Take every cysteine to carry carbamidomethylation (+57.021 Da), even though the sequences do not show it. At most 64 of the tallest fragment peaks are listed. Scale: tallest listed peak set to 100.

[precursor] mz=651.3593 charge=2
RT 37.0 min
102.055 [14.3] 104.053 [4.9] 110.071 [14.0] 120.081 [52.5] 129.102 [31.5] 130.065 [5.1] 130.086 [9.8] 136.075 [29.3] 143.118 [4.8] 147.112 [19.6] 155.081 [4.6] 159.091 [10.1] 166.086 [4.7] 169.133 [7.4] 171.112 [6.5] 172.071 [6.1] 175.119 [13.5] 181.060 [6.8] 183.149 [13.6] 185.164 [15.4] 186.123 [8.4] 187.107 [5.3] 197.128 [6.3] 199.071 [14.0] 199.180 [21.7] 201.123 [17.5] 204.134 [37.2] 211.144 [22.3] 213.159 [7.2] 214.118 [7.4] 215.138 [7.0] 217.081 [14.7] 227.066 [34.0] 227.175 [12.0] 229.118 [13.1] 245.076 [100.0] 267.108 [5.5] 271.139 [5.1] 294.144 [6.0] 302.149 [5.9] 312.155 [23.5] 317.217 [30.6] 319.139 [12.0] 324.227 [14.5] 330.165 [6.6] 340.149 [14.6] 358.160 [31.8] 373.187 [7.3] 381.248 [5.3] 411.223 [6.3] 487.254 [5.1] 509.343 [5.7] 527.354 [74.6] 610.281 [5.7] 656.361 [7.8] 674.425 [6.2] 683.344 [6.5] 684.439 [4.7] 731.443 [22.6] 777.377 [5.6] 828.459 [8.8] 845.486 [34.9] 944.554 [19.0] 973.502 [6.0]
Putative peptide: EDIVNGFPLLGK
Probability correct: 99%
Runners-up: none in contention
Calculated monoisotopic mass: 1300.7027 Da; Mass error: +1.0 ppm; Explained intensity: 78%; Order not fixed by the main ion series: E1-D2, P8-L9
Assigned peaks: 245.076 [b2], 527.354 [y5], 120.081 [Imm-F], 204.134 [y2], 845.486 [y8], 227.066 [b2-H2O], 358.160 [b3], 129.102 [y1-H2O], 317.217 [y3], 731.443 [y7], 211.144 [int(PL)], 199.180 [int(LL-CO)], 147.112 [y1], 944.554 [y9], 201.123 [int(DI-CO)], 185.164 [int(IV-CO)], 217.081 [a2], 340.149 [b3-H2O], 324.227 [int(PLL)], 102.055 [a1], 183.149 [int(PL-CO)], 229.118 [int(DI)], 319.139 [int(NGF)], 227.175 [int(LL)], 130.086 [y1-NH3], 828.459 [y8-NH3], 186.123 [y2-H2O], 214.118 [int(VN)], 213.159 [int(IV)], 330.165 [a3], 171.112 [int(LG)], 674.425 [y6], 172.071 [int(NG)], 302.149 [int(GFP)], 610.281 [b6-H2O], 187.107 [y2-NH3], 381.248 [int(PLLG)], 271.139 [int(VNG)], 143.118 [int(LG-CO)]

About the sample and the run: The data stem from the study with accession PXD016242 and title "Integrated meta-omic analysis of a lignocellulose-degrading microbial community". The proteins underwent trypsin digestion. Instrument used: Q Exactive. Fragmentation used: HCD.